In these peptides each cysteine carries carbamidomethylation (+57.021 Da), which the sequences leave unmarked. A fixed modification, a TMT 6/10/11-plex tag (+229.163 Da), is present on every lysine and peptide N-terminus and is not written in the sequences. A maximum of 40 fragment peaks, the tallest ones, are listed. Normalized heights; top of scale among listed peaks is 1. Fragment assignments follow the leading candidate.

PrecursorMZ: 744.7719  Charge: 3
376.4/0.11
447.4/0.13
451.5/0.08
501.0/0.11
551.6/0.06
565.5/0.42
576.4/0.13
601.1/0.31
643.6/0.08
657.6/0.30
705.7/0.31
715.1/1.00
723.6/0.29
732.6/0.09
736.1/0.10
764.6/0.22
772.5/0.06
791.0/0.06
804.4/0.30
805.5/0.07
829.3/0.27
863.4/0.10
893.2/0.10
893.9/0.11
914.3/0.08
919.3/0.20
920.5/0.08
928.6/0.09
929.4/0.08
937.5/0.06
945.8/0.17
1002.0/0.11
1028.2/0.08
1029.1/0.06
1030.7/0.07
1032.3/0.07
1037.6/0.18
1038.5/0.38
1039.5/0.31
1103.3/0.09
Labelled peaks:
376.4: y1
447.4: y2
576.4: y3
705.7: y4
804.4: y5
945.8: y13^2+
501.0: b5^2+
565.5: b6^2+
601.1: b7^2+
715.1: b9^2+
764.6: b10^2+
829.3: b11^2+
893.9: b12^2+
657.6: b8^2+ or y10-H2O^2+
805.5: y5 isotope
Leading candidate: LSNKVEAIDVEEAK
Estimated probability: 0.99
PTMs: only the fixed ones | Molecular formula: C90[13C]12H173N20[15N]3O31 | Precursor error: -1.9 ppm | Explained intensity: 57% | Protein: DNA replication licensing factor MCM4 (MCM4, P33991) | Organism: Homo sapiens | Neutral mass: 2231.294 Da | Order not fixed by the main ion series: S2-V5, I8-D9

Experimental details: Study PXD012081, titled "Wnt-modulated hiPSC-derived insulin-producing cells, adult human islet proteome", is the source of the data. Sample origin: Homo sapiens. Sample details: run type: fraction series; material: hiPSC-derived pancreatic endocrine cells and adult pancreatic islets (mixed in TMT pool); extract: basic pH reversed-phase peptide fraction. Digestion enzyme: trypsin. Measured on Orbitrap Fusion (CID). Low-resolution MS/MS; allow 0.5 m/z on fragment masses.